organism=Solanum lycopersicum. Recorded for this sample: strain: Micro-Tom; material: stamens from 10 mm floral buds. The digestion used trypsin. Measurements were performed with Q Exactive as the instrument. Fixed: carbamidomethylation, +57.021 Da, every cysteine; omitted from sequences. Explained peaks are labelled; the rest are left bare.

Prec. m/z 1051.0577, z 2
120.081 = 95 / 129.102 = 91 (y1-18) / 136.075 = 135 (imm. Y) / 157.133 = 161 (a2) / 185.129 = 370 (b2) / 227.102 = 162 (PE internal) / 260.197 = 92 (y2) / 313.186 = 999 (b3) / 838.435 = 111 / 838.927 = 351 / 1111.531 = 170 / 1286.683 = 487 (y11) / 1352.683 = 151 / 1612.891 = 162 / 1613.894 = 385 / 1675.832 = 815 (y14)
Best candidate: ALQLPEYPDEKELESVLK
Assignment confidence: 90%
Chemical formula: C95H153N21O32; Monoisotopic mass: 2100.0991 Da; Precursor mass error: +0.9 ppm; Share of listed intensity explained: 70%; Order not shown by the fragments: A1-L2, P5-Y7, P8-V16, L17-K18